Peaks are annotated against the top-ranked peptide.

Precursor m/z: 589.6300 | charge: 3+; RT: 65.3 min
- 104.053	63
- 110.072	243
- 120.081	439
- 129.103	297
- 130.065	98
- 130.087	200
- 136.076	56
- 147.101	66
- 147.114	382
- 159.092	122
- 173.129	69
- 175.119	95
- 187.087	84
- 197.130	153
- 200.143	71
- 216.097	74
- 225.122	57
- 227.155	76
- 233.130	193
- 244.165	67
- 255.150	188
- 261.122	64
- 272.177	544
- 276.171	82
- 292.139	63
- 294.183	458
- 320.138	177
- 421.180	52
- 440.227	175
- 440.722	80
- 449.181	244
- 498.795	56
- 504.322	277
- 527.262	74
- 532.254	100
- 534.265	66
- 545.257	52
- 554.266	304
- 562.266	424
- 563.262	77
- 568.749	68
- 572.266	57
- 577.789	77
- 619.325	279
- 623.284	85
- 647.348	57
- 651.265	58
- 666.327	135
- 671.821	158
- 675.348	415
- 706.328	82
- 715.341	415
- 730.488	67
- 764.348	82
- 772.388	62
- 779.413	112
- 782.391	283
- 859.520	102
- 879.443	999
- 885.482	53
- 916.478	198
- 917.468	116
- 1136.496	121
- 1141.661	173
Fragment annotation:
mz,ion
104.053,imm M
110.072,imm H
120.081,imm F
129.103,y1-H2O
130.087,y1-NH3
147.114,y1
159.092,imm W
197.130,a2
225.122,b2
276.171,y2-H2O
294.183,y2
527.262,y8 2+
577.789,y9 2+
666.327,y5
671.821,y11 2+
706.328,y12-H2O 2+
715.341,y12 2+
779.413,y6
916.478,y7
Match: [-17.0265]-QLISGMTHHLGWEFK
Probability: 0.99
Other candidates: nothing close
Elemental formula: C82H119N21O21S
Precursor mass error: +4.0 ppm
Explained intensity: 35%
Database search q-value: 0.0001
Source protein: Aminopeptidase 2, mitochondrial (APE2, P32454)
Location: 717-731
Taxon: Saccharomyces cerevisiae

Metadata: Taxon: Saccharomyces cerevisiae. Sample details: material: mitochondria; genotype: fmp40 deletion; method: Orbitrap Exploris 480, DDA positive mode. The peptides result from digestion with trypsin. The peptide ions were fragmented by HCD.